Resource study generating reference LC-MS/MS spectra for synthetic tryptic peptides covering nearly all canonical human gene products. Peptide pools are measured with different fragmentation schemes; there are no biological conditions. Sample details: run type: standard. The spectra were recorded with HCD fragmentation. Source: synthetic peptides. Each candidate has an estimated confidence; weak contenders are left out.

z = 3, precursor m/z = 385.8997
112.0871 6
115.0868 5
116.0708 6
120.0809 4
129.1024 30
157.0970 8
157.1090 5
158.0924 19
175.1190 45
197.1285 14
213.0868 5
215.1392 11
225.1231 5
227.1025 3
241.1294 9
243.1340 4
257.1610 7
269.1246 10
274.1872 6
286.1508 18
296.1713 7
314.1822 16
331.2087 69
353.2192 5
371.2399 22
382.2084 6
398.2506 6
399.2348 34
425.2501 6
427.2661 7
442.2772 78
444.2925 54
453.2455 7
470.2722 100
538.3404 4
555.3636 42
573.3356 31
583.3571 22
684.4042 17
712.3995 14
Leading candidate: RELAIEIGVR
Conf.: confident, 99%
PTMs: none; Elemental formula: C50H90N16O15; Monoisotopic mass: 1154.6772 Da; Precursor error: +0.1 ppm; Matched intensity: 90%; Bond coverage: 8 of 9; Measured neutral mass: 1154.677 Da
Marked peaks: {"175.1190": "y1", "274.1872": "y2", "331.2087": "y3", "444.2925": "y4", "573.3356": "y5", "286.1508": "b2", "399.2348": "b3", "470.2722": "b4", "583.3571": "b5", "712.3995": "b6", "157.1090": "y1-H2O", "158.0924": "y1-NH3", "257.1610": "y2-NH3", "314.1822": "y3-NH3", "427.2661": "y4-NH3", "269.1246": "b2-NH3", "382.2084": "b3-NH3", "453.2455": "b4-NH3", "371.2399": "a3", "442.2772": "a4", "555.3636": "a5", "684.4042": "a6", "129.1024": "internal GV-CO", "157.0970": "internal GV", "215.1392": "internal EL-CO", "225.1231": "internal EL-H2O", "243.1340": "internal EL", "112.0871": "imm. R-NH3"}